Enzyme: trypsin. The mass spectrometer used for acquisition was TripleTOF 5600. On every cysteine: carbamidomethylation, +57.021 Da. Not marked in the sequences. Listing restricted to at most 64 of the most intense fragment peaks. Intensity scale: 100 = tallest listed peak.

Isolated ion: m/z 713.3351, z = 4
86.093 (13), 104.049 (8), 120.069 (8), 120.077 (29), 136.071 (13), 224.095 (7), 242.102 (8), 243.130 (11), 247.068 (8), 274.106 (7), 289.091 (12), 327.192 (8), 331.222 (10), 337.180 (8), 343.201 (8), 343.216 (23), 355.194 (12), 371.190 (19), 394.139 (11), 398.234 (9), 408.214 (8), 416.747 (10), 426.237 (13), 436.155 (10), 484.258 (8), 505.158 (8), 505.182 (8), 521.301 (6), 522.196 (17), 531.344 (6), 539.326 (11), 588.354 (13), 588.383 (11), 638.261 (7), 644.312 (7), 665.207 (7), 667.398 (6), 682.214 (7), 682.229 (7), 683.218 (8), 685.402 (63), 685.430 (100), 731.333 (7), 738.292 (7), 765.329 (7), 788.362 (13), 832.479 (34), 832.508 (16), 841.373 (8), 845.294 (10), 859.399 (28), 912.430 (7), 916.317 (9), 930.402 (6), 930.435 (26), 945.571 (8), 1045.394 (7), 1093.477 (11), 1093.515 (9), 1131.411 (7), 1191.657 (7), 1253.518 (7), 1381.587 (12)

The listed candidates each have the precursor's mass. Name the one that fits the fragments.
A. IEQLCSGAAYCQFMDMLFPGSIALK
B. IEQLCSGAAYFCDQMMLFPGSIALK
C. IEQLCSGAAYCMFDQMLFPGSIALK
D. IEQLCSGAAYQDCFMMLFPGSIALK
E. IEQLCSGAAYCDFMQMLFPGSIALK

Answer: A, IEQLCSGAAYCQFMDMLFPGSIALK.

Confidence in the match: 99%
Fragment ions:
ion	m/z
y5	531.34
y6	588.38
y7	685.43
y7 2+	343.22
y8	832.48
y8 2+	416.75
y9	945.57
y11	1191.66
b2	243.13
b3	371.19
b5	644.31
b6	731.33
b7	788.36
b8	859.40
b9	930.44
b10	1093.52
b11	1253.52
b12	1381.59
b8-H2O	841.37
b9-H2O	912.43
a3	343.20
int(PGSI)	355.19
int(PGSIA)	426.24